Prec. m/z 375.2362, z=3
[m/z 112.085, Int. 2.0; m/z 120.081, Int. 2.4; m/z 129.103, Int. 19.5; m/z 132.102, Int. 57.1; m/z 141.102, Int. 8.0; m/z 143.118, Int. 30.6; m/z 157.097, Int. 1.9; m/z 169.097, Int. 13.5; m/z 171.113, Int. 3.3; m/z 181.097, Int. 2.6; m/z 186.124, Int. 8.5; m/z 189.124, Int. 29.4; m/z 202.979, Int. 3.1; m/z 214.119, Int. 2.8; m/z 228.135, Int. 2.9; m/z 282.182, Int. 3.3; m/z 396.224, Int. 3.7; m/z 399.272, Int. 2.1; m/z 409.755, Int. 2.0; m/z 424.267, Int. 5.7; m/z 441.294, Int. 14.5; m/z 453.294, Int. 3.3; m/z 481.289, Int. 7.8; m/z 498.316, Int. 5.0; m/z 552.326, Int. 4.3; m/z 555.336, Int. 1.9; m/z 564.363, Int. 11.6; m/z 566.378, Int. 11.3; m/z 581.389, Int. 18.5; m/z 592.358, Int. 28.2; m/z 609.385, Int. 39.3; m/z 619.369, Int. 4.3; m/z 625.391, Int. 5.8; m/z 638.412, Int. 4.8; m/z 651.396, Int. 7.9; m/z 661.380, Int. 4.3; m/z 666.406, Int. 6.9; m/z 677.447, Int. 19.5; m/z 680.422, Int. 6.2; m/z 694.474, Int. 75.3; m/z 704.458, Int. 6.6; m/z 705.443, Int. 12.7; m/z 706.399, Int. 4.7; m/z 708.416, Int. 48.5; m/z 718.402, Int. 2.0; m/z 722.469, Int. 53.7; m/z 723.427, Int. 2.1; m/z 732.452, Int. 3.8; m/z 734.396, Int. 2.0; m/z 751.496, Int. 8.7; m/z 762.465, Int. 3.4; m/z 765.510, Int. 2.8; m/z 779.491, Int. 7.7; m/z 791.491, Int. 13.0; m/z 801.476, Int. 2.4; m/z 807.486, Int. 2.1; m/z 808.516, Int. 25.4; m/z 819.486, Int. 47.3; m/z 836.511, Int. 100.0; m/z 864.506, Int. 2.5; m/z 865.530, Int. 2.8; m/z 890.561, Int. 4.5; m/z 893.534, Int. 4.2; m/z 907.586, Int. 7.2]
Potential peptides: {"KGVRPAINVGL": "99%"}
PTMs: none; Molecular formula: C50H90N16O13; Calculated monoisotopic mass: 1122.6873 Da; Explained intensity: 67%; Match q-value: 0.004; Observed mass: 1122.687 Da; Residues the ladder does not order: K1-G2, V3-R4, P5-A6
Fragment matches: 132.102 (y1) | 189.124 (y2) | 186.124 (b2) | 441.294 (b4) | 609.385 (b6) | 722.469 (b7) | 836.511 (b8) | 171.113 (y2-H2O) | 169.097 (b2-NH3) | 424.267 (b4-NH3) | 592.358 (b6-NH3) | 704.458 (b7-H2O) | 705.443 (b7-NH3) | 819.486 (b8-NH3) | 409.755 (b8-H2O++) | 581.389 (a6) | 694.474 (a7) | 808.516 (a8) | 129.103 (int(GV-CO)) | 157.097 (int(GV)) | 214.119 (int(NV)) | 228.135 (int(IN)) | 282.182 (int(PAI)) | 396.224 (int(PAIN))

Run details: Species: Caenorhabditis elegans. Protease used: chymotrypsin.